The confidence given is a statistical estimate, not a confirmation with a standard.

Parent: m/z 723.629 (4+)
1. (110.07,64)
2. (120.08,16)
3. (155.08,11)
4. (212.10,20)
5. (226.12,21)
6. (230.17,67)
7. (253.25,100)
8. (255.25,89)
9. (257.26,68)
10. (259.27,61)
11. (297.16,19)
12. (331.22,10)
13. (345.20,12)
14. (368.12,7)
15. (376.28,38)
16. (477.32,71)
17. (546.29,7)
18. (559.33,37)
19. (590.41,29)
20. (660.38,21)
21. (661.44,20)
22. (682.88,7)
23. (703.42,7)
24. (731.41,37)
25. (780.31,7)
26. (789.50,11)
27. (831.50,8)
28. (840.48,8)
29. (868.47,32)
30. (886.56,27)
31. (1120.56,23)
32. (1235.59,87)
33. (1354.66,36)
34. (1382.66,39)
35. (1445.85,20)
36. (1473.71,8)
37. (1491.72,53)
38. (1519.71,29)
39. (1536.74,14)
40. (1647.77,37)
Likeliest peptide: [TMT6plex]-TLDTAHHDDFHQPNFPGAAITK[TMT6plex]
Assignment confidence: 0.99
Formula: C124[13C]8H197N33[15N]2O38 | Calculated monoisotopic mass: 2890.4768 Da | Explained intensity: 69% | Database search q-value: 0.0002 | Neutral mass: 2890.487 Da
Peak annotations:
m/z 110.07: H immonium
m/z 120.08: F immonium
m/z 155.08: int(PG)
m/z 212.10: int(PN)
m/z 226.12: int(QP)
m/z 230.17: cleaved tag
m/z 297.16: int(PGAA)
m/z 331.22: b1
m/z 368.12: int(HDD)
m/z 376.28: y1
m/z 477.32: y2
m/z 559.33: b3
m/z 590.41: y3
m/z 660.38: b4
m/z 661.44: y4
m/z 703.42: a5
m/z 731.41: b5
m/z 789.50: y6
m/z 840.48: a6
m/z 868.47: b6
m/z 886.56: y7
m/z 1120.56: b8
m/z 1235.59: b9
m/z 1354.66: a10
m/z 1382.66: b10
m/z 1491.72: a11
m/z 1519.71: b11
m/z 1647.77: b12

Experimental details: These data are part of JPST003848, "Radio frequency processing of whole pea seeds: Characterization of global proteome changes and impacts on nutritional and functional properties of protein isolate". Material from Lathyrus oleraceus subsp. oleraceus was analysed. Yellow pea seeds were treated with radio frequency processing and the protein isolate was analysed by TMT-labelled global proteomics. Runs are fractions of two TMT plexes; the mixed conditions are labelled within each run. Experimental condition: material: seed protein isolate. Digestion protease: trypsin. Instrument for these spectra: Q Exactive.